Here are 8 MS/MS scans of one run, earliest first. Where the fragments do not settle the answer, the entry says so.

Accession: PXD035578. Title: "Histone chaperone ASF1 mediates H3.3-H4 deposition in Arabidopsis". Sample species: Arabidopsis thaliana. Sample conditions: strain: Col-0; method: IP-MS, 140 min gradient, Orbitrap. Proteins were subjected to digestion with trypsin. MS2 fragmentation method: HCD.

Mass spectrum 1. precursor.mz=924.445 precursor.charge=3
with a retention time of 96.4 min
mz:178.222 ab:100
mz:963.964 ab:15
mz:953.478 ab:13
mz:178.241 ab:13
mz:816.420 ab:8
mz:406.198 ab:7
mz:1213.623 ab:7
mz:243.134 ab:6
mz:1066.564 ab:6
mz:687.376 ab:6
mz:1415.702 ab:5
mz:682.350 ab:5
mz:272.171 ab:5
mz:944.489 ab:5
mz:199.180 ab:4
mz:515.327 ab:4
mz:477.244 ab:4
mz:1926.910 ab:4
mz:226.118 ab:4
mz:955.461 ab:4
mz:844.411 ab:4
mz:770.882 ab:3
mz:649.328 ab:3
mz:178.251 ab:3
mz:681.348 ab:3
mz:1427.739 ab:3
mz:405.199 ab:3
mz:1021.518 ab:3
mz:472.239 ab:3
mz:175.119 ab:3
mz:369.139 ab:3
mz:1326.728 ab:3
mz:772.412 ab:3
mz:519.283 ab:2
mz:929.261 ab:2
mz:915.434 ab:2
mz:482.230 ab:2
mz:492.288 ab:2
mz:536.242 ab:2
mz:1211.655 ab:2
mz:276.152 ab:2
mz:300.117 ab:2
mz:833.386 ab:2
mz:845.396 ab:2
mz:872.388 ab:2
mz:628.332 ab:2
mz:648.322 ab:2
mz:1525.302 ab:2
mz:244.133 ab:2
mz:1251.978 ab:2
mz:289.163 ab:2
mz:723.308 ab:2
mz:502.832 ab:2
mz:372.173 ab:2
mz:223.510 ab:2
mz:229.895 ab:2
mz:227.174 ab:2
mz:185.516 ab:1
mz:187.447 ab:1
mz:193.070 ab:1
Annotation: y1 at 175.119 | y3 at 289.163 | internal-PDS at 300.117 | y9 2+ at 477.244 | y5 at 515.327 | y7 at 687.376 | y8 at 816.420 | b8 at 844.411 | y17 2+ at 915.434 | y9 at 953.478 | y18-NH3 2+ at 955.461 | y18 2+ at 963.964 | y10 at 1066.564 | y11 at 1213.623 | y12 at 1326.728 | y13 at 1427.739 | y18 at 1926.910
Likeliest peptide: TDKPDSSIPGDDDTLFIHEGDILGGR picked at isotope +1
Confidence in the match: 0.90
Runners-up: n/a
Mods: none
Chemical formula: C118H184N32O45
Calculated mass: 2769.3093 Da
Backbone bonds with an ion: 12 of 25
Observed mass: 2770.313 Da (M+1 peak)

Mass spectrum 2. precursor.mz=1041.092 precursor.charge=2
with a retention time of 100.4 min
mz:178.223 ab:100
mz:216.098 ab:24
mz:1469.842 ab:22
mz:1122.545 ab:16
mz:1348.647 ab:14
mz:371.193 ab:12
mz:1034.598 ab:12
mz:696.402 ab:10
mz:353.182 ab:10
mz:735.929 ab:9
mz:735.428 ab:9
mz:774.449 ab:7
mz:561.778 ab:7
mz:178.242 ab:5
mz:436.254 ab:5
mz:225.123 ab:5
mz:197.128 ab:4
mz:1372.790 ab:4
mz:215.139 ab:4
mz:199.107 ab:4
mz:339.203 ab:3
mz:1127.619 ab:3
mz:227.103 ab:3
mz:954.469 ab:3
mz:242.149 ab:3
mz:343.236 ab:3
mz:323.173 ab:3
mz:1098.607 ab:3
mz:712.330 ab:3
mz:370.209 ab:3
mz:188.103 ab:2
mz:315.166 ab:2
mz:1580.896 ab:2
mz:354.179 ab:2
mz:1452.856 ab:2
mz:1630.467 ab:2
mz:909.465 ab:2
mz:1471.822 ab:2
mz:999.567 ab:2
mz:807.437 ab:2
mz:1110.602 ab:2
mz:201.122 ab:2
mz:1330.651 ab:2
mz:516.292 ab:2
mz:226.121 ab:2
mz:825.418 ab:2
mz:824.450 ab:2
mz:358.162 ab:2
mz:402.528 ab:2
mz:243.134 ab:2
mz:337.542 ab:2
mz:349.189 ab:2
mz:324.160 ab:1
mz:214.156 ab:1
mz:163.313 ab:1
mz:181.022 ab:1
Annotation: a2 at 215.139 | b2-H2O at 225.123 | b2 at 243.134 | internal-QPP at 323.173 | internal-IQP at 339.203 | y3 at 343.236 | b3-H2O at 353.182 | internal-QPQ at 354.179 | internal-QIQ at 370.209 | b3 at 371.193 | internal-IQPP at 436.254 | y6 at 696.402 | y13 2+ at 735.428 | y13 2+ iso1 at 735.929 | y7-NH3 at 807.437 | y7 at 824.450 | y9 at 1034.598 | b10-NH3 at 1127.619 | y12 at 1372.790 | y13 at 1469.842 | y14-NH3 at 1580.896
Likeliest peptide: EIQIQPPQLPLQPQQPVK
Confidence in the match: 0.90
Runners-up: n/a
Mods: none
Chemical formula: C95H157N25O27
Calculated mass: 2080.1681 Da
Backbone bonds with an ion: 8 of 17
Observed mass: 2080.169 Da

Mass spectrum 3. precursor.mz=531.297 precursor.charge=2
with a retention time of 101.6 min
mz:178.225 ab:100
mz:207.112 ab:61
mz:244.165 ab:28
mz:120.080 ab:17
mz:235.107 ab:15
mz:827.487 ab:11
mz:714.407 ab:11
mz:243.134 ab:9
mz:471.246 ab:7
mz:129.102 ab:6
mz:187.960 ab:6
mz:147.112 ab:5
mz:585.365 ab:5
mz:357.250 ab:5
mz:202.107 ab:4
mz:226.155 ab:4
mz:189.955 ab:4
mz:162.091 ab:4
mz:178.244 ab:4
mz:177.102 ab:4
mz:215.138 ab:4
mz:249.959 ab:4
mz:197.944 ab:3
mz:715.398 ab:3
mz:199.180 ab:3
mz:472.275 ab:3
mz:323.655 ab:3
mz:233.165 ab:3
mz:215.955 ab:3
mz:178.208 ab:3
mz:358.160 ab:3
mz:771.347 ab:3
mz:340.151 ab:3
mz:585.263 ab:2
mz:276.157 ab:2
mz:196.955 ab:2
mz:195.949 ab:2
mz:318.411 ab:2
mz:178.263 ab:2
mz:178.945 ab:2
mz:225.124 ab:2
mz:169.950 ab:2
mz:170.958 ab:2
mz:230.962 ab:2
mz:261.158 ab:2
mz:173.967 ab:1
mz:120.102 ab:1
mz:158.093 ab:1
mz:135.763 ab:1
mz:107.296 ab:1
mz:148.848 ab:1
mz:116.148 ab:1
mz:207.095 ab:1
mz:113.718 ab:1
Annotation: Imm-F at 120.080 | y1-H2O at 129.102 | y1 at 147.112 | a2 at 207.112 | internal-LE-CO at 215.138 | internal-LE-H2O at 225.124 | y2-H2O at 226.155 | internal-FL-CO at 233.165 | b2 at 235.107 | internal-LE at 243.134 | y2 at 244.165 | internal-FL at 261.158 | internal-ELN(deam)-H2O at 340.151 | y3 at 357.250 | internal-ELN(deam) at 358.160 | internal-LELN(deam) at 471.246 | y4 at 472.275 | y5 at 585.365 | y6 at 714.407 | y7 at 827.487
Likeliest peptide: SFLELN(deam)LPK
Confidence in the match: 0.99
Runners-up: n/a
Mods: deamidation on N6
Chemical formula: C50H80N10O15
Calculated mass: 1060.5805 Da
Backbone bonds with an ion: 7 of 8
Observed mass: 1060.579 Da

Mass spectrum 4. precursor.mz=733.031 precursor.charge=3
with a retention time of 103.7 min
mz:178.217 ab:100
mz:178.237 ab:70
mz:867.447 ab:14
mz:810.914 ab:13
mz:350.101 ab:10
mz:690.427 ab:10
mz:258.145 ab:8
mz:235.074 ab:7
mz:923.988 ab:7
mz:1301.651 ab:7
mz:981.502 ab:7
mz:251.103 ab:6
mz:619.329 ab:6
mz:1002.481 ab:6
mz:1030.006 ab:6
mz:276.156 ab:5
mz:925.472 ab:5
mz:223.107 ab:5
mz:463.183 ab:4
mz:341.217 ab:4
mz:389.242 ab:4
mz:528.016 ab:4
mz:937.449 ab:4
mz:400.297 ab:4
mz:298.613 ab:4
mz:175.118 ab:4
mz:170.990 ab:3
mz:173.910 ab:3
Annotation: b2 at 235.074 | y2-H2O at 258.145 | y2 at 276.156 | b3 at 350.101 | y3 at 389.242 | b4 at 463.183 | y5 at 619.329 | y13 2+ at 810.914 | y14 2+ at 867.447 | y15 2+ at 923.988 | y16 2+ at 981.502 | y11 at 1301.651
Likeliest peptide: M(ox)SDLIYRPEDEVLTELEK picked at isotope +1
Confidence in the match: 0.90
Runners-up: n/a
Mods: oxidation on M1
Chemical formula: C95H154N22O35S
Calculated mass: 2195.0668 Da
Backbone bonds with an ion: 8 of 17
Observed mass: 2196.071 Da (M+1 peak)

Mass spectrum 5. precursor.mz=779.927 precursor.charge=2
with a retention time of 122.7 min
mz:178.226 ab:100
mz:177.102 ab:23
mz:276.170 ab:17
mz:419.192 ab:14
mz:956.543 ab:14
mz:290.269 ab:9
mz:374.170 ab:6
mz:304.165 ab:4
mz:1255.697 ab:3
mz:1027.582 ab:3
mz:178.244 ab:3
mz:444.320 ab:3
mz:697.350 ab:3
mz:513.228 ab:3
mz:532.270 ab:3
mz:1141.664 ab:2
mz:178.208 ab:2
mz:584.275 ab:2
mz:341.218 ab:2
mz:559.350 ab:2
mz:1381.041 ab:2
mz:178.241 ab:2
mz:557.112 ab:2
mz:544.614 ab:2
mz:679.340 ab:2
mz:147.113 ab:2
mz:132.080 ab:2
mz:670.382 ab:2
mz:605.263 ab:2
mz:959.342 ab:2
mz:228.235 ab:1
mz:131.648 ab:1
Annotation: y1 at 147.113 | a1 at 177.102 | a2 at 276.170 | b2 at 304.165 | b3 at 419.192 | y4 at 444.320 | internal-PNSVD at 513.228 | b4 at 532.270 | y5 at 559.350 | y9 at 956.543 | y10 at 1027.582 | y12 at 1255.697
Likeliest peptide: (cam)-FVDLAPNSVDALLK
Confidence in the match: 0.75
Runners-up: none of these, probability 0.25
Observed mass: 1557.839 Da

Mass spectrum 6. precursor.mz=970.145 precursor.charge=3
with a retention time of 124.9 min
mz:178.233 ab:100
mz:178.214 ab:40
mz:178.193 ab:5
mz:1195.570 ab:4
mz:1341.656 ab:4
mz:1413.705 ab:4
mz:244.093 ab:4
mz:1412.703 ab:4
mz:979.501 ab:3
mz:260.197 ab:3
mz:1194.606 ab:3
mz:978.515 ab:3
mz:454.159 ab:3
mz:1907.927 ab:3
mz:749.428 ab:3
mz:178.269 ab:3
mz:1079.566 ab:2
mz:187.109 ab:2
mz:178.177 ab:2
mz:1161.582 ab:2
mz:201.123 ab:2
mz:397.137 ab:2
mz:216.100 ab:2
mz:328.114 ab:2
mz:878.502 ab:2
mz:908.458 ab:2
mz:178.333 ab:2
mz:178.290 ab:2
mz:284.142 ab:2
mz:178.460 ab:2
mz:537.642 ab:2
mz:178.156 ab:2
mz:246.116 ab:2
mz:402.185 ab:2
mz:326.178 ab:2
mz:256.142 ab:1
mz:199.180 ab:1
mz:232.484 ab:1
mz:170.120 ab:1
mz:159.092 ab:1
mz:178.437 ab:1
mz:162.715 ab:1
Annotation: Imm-W at 159.092 | a2 at 216.100 | b2 at 244.093 | y2 at 260.197 | b3-NH3 at 328.114 | y6 at 749.428 | y8 at 978.515 | y9 at 1079.566 | y10 at 1194.606 | b12-NH3 at 1195.570 | y11 at 1341.656 | y12 at 1412.703 | y12 iso1 at 1413.705
Likeliest peptide: QDTSGVGLDKPNPWAFDTTQFDNILK picked at isotope +1
Confidence in the match: 0.90
Runners-up: n/a
Mods: none
Chemical formula: C130H195N33O43
Calculated mass: 2906.4087 Da
Backbone bonds with an ion: 8 of 25
Observed mass: 2907.413 Da (M+1 peak)

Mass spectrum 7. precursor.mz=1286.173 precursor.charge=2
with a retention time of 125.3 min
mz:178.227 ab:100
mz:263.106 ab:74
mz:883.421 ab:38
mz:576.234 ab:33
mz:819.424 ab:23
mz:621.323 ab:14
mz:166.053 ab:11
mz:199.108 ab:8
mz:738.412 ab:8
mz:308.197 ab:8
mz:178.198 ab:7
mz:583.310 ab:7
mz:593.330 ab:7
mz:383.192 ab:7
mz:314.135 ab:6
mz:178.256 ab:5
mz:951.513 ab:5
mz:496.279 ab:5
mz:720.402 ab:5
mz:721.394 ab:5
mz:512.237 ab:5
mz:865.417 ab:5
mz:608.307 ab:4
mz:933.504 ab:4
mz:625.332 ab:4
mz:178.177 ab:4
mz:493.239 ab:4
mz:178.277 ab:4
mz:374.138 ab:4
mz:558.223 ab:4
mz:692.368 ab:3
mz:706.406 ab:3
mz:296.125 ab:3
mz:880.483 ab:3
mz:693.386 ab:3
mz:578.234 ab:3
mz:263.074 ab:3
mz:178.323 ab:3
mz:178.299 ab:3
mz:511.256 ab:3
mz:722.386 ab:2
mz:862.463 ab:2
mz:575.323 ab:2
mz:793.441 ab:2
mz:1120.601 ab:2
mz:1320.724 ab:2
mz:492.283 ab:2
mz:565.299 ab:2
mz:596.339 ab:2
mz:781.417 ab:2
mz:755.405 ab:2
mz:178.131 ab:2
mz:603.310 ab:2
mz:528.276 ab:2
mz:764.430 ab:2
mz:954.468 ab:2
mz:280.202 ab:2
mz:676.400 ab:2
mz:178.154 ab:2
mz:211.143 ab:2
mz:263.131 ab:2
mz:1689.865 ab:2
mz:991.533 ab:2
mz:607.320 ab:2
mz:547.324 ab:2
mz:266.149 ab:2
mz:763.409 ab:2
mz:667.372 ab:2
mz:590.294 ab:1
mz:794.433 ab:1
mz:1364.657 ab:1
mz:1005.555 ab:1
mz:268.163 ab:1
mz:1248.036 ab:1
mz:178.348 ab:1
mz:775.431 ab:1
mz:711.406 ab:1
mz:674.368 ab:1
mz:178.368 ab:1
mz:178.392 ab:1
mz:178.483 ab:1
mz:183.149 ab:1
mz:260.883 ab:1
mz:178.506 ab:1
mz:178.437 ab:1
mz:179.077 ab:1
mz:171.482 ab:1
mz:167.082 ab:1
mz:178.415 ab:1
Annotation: y1 at 166.053 | y2-CH4SO at 199.108 | y2 at 263.106 | internal-APP at 266.149 | internal-PVA at 268.163 | internal-PSE-H2O at 296.125 | internal-PIP at 308.197 | internal-PSE at 314.135 | y3-H2O at 374.138 | internal-PVAD at 383.192 | internal-PPIPS at 492.283 | internal-PVADI at 496.279 | b6-NH3 at 511.256 | y5-CH4SO at 512.237 | b6 at 528.276 | y5-H2O at 558.223 | y5 at 576.234 | internal-PVADIS at 583.310 | internal-PIPVAD at 593.330 | b7-H2O at 607.320 | b7-NH3 at 608.307 | internal-PPIPSE at 621.323 | b7 at 625.332 | b8-H2O at 720.402 | b8-NH3 at 721.394 | b8 at 738.412 | y8-CH4SO at 819.424 | y8-H2O at 865.417 | y8 at 883.421 | y9 at 954.468 | b12 at 1120.601 | b14 at 1320.724
Likeliest peptide: IGAATNPIPVADISPTVAPPIPSEPM(ox)
Confidence in the match: 0.85
Runners-up: none of these, probability 0.15
Mods: oxidation on M26
Chemical formula: C115H187N27O37S
Calculated mass: 2570.3302 Da
Backbone bonds with an ion: 10 of 25
Observed mass: 2570.331 Da

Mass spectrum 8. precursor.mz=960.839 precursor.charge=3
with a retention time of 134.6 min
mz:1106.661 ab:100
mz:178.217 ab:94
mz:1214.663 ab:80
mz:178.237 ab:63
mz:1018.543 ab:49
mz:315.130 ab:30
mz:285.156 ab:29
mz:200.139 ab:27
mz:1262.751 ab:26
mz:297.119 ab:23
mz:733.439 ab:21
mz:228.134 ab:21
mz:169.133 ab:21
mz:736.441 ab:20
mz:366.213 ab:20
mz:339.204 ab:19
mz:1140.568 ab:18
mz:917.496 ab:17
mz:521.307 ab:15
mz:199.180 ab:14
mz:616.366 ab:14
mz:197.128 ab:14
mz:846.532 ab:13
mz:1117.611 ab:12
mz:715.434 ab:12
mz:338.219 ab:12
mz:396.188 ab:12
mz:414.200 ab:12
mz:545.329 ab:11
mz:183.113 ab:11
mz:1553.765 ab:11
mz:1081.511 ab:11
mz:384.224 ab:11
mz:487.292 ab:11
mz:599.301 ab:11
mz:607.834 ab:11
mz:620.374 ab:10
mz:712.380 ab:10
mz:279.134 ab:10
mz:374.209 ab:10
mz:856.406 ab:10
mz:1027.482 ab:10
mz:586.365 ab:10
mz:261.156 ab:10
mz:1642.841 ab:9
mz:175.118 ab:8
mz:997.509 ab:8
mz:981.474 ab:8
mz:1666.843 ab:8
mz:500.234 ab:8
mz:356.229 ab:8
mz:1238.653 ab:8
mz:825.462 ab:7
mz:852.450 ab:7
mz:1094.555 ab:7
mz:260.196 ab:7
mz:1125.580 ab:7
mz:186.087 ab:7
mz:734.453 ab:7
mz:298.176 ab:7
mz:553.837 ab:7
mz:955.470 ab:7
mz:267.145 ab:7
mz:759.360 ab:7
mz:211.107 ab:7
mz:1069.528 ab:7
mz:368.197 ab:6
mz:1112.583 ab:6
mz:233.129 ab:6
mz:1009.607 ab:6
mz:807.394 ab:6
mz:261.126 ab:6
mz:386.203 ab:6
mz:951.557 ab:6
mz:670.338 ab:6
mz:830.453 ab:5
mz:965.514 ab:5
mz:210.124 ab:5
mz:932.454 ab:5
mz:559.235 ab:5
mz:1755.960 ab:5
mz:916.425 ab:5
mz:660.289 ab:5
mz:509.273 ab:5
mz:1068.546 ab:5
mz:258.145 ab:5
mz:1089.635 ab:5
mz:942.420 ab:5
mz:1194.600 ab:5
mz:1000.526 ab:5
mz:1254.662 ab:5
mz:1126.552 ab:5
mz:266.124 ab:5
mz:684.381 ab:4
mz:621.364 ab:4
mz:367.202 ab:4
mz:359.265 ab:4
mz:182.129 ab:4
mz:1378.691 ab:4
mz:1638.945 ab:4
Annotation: internal-VAG at 228.134 | y2 at 260.196 | internal-GQV at 285.156 | b3-H2O at 297.119 | internal-PVT at 298.176 | b3 at 315.130 | y3 at 359.265 | a4 at 386.203 | b4-H2O at 396.188 | b4 at 414.200 | internal-PVTSD at 500.234 | b5-H2O at 509.273 | y5 at 545.329 | internal-PVTSDV at 599.301 | y12 2+ at 607.834 | y6 at 616.366 | y7 at 715.434 | y8 at 830.453 | y9 at 917.496 | b9 at 997.509 | y10-H2O at 1000.526 | y10 at 1018.543 | y11 at 1117.611 | y12 at 1214.663 | b11 at 1238.653 | b14 at 1553.765 | y16 at 1642.841 | b15 at 1666.843
Likeliest peptide: EGQVIGYLHQLGT(fo)ELPVTSDVAGEVLK
Confidence in the match: 0.85
Runners-up: none of these, probability 0.15
Mods: formylation on T13
Chemical formula: C128H206N32O43
Calculated mass: 2879.4917 Da
Backbone bonds with an ion: 15 of 26
Observed mass: 2879.495 Da